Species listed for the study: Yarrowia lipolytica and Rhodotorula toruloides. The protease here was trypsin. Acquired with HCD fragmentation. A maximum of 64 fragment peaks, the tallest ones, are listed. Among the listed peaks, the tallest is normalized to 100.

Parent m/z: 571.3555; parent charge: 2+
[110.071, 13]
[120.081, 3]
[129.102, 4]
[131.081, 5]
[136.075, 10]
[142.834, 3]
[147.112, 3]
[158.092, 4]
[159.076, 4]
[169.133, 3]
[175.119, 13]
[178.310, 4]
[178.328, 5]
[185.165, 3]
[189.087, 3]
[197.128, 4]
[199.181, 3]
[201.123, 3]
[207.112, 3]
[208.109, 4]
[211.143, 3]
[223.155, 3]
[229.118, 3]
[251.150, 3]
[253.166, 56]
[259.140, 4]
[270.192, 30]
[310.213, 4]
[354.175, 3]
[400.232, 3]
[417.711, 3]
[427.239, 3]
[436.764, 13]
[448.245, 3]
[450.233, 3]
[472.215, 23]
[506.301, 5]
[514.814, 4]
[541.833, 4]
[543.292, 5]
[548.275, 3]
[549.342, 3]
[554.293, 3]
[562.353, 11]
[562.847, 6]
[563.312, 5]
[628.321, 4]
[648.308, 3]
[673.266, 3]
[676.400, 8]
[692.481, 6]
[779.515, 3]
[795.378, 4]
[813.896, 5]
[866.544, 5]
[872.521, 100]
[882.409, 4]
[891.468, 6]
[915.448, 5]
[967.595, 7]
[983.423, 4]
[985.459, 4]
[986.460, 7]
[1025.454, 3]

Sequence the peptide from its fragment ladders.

Precursor at m/z 571.3555 and 2+, hence neutral mass 1140.696 Da.

The y ladder begins at 19.018 (water plus a proton) and is read from the C-terminus:
y1 175.119: +156.101 = R
y? 450.233: +275.114 = a mass that would fit F + Q, or K + M(+15.99)
y? 563.312: +113.079 = L/I
y? 676.400: +113.088 = L/I
y? 872.521: +196.121 = a mass that would fit P + V
Difference between MH+ and the last y ion: 269.18 = a mass that would fit L/I + R

The b series goes from the N-terminus, and its starting value is a proton (1.007):
b2 270.192: +269.185 = a mass that would fit L/I + R
b? 692.481: +422.289 = unidentified residues
b? 779.515: +87.034 = S
b? 866.544: +87.029 = S
b? 967.595: +101.051 = T
Subtracting water and the last b ion from MH+: 156.10 = R

Reading, N- to C-terminus: [269.185][196.121]LLSSTR (unresolved stretches are given as masses). I and L are not distinguished.

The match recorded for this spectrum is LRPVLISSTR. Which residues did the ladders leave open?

269.185: LR, 269.185 by calculation
196.121: PV, 196.121 by calculation
The peptide's calculated mass is 1140.698 Da.

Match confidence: secure
Fragment ions: {"175.119": "y1 +R", "450.233": "y4 +SST", "563.312": "y5 +I", "676.400": "y6 +L", "872.521": "y8 +PV", "436.764": "y8(2+)", "514.814": "y9(2+) +R", "270.192": "b2 +LR", "692.481": "b6", "779.515": "b7 +S", "866.544": "b8 +S", "967.595": "b9 +T", "158.092": "y1-NH3", "259.140": "y2-NH3", "506.301": "y9-NH3(2+)", "253.166": "b2-NH3", "562.353": "p-H2O(2+)", "562.847": "p-NH3(2+)", "169.133": "internal PV-CO", "189.087": "internal ST", "197.128": "internal PV", "201.123": "internal IS", "310.213": "internal PVL"}